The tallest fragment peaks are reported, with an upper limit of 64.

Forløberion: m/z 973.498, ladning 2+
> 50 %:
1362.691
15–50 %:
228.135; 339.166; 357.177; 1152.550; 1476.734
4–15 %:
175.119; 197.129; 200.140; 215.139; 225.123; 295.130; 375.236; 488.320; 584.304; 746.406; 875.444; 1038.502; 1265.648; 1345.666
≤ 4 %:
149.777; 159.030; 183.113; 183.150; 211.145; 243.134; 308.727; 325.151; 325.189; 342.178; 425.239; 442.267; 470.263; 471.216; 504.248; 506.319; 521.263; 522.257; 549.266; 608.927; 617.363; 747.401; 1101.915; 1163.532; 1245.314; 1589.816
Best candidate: ELNLNPLNYEEELSLR
Certainty: 99%
PTMs: none
Monoisotopic mass: 1944.9793 Da
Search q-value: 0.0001
Protein: Epoxyqueuosine reductase QueH (queH, O24926)
Organism: Helicobacter pylori
Assignments:
1362.691,y11
339.166,b3-H2O
357.177,b3
1476.734,y12
1152.550,y9
228.135,int(LN)
1038.502,y8
875.444,y7
225.123,b2-H2O
215.139,a2
200.140,int(LN-CO)
1265.648,y10
488.320,y4
375.236,y3
746.406,y6
175.119,y1
584.304,b5
1345.666,y11-NH3
243.134,b2
183.150,int(PL-CO)
617.363,y5
1589.816,y13
442.267,a4
342.178,int(NLN)
470.263,b4
211.145,int(PL)
325.189,int(LNP)

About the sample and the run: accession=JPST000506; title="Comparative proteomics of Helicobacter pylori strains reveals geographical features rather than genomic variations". The sample: organism: Helicobacter pylori. Digestion was done with trypsin.